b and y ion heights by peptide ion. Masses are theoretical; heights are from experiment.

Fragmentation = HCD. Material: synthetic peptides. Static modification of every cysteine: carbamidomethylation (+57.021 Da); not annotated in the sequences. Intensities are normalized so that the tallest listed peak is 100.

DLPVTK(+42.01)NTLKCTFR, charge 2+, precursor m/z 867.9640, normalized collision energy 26
229.12 1 b2
326.17 5 b3
423.24 1 y3
425.24 1 b4
583.27 5 y4
605.32 1 y9++
655.85 12 y10++
711.36 3 y5
753.91 100 y12++
810.44 14 b7
824.44 3 y6
925.49 4 y7
1039.54 9 y8
1209.64 7 y9
1310.69 11 y10
1409.76 3 y11
1506.81 4 y12

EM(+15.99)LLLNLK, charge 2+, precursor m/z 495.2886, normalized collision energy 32
147.11 20 y1
260.20 23 y2
277.09 21 b2
374.24 51 y3
390.17 6 b3
430.77 1 y7++
487.32 99 y4
600.41 77 y5
713.49 100 y6
860.53 1 y7

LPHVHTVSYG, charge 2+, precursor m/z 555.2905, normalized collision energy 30
211.14 20 b2
239.10 100 y2
292.67 3 b5++
326.13 42 y3
343.19 28 b6++
348.20 15 b3
392.73 26 b7++
436.24 59 b8++
447.27 7 b4
450.22 41 y8++
498.75 50 y9++
517.77 17 b9++
526.25 5 y5
584.33 19 b5
663.31 8 y6
685.38 22 b6
762.38 10 y7
784.45 32 b7
871.48 36 b8
899.44 22 y8
996.49 15 y9

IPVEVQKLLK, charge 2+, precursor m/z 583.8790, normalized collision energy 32
147.11 8 y1
211.14 9 b2
260.20 5 y2
310.21 2 b3
373.28 2 y3
429.28 2 y7++
439.26 3 b4
454.28 3 b8++
478.81 5 y8++
501.38 3 y4
527.34 100 y9++
538.32 2 b5
629.43 5 y5
728.50 8 y6
794.48 4 b7
857.55 24 y7
907.56 6 b8
956.61 20 y8
1020.65 2 b9
1053.67 9 y9

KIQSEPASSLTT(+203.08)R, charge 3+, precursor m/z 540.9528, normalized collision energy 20
342.19 28 b6++
377.71 27 b7++
421.22 11 b8++
479.25 20 y2
518.27 6 y8++
521.28 11 b10++
580.29 100 y3
586.32 55 b5
693.38 26 y4
754.41 35 b7
780.41 27 y5
841.44 25 b8
867.44 37 y6
928.47 25 b9

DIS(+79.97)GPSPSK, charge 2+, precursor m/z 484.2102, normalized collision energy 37
147.11 48 y1
229.12 11 b2
234.14 26 y2
258.14 11 y5++
331.20 100 y3
418.23 16 y4
515.28 25 y5
572.30 29 y6
739.30 12 y7

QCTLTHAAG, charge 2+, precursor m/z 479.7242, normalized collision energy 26
147.08 14 y2
218.11 6 y3
289.10 23 b2
335.68 13 y7++
355.17 31 y4
371.17 32 b6++
406.69 40 b7++
415.69 7 y8++
442.21 19 b8++
456.22 100 y5
503.23 5 b4
569.30 43 y6
670.35 91 y7
830.38 22 y8

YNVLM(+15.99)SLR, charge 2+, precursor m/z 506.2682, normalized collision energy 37
175.12 21 y1
278.11 100 b2
288.20 6 y2
318.18 3 y5++
375.24 23 y3
377.18 9 b3
522.27 39 y4
635.35 52 y5
734.42 30 y6
848.47 17 y7

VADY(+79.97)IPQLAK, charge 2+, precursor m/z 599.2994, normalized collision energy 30
147.11 5 y1
171.11 22 b2
218.15 7 y2
286.14 9 b3
331.23 11 y3
459.29 4 y4
514.25 8 y8++
529.17 14 b4
549.77 20 y9++
556.35 100 y5
642.25 5 b5
669.43 16 y6
867.36 2 b7
912.46 19 y7
1027.49 58 y8
1098.52 24 y9

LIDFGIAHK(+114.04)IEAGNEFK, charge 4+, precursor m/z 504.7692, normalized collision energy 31
147.11 18 y1
227.18 19 b2
294.18 15 y2
342.20 6 b3
451.25 5 b11+++
558.96 8 y14+++
594.29 15 y5
643.83 24 y10++
665.33 22 y6
679.35 34 y11++
730.41 53 b7
735.89 12 y12++
764.40 100 y13++
794.37 27 y7
837.93 21 y14++
895.45 19 y15++
907.45 10 y8
1149.59 7 y9

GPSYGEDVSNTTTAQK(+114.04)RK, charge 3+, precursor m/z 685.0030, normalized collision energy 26
155.08 9 b2
242.11 13 b3
405.18 4 b4
462.20 2 b5
581.32 1 y9++
591.24 2 b6
624.84 9 y10++
674.37 9 y11++
706.27 1 b7
731.88 21 y12++
744.45 1 y5
796.41 19 y13++
805.34 1 b8
824.92 100 y14++
845.50 2 y6
906.45 43 y15++
946.54 1 y7
949.96 54 y16++
1248.67 1 y10